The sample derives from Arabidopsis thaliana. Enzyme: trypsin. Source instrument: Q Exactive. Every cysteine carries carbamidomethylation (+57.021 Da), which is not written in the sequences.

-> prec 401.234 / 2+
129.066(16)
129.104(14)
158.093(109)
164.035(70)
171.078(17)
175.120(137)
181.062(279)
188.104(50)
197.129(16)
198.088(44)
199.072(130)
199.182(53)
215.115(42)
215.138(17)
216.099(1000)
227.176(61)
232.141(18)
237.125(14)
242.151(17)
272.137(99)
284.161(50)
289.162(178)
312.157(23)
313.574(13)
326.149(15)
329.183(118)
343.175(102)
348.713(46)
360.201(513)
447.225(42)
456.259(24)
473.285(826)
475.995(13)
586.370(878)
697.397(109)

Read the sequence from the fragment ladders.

The precursor ion (m/z 401.234, charge 2+) has a neutral mass of 800.453 Da.

y ladder as read from the C-terminus, with water plus a proton (19.018) as the base:
y1 175.120: +156.102 = R
y2 232.141: +57.021 = G
y3 289.162: +57.021 = G
y4 360.201: +71.039 = A
y5 473.285: +113.084 = L/I
y6 586.370: +113.085 = L/I
Last y ion to MH+: 215.09 = a gap that may be N + T, or Q + S (this step gives no order)

We read the b series from the N-terminus, starting from a proton (1.007):
b2 216.099: +215.092 = a gap that may be N + T, or Q + S (this step gives no order)
b3 329.183: +113.084 = L/I

Putting the steps together: [215.092 Da]LLAGGR. This is not a full sequence. Mass does not tell L from I, so L stands for either.

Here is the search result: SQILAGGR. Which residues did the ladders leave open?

215.092: SQ, 215.091 by calculation
Whole peptide: calculated 800.450 Da, measured 800.453.

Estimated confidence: 99%
Fragment matches:
216.099,b2
586.370,y6
473.285,y5
360.201,y4
289.162,y3
175.120,y1
199.072,b2-NH3
329.183,b3
697.397,y7-NH3
158.093,y1-NH3
343.175,y4-NH3
272.137,y3-NH3
227.176,int. IL
199.182,int. IL-CO
188.104,a2
198.088,b2-H2O
215.115,y2-NH3
456.259,y5-NH3
312.157,b3-NH3
232.141,y2
242.151,int. QI
129.066,int. AG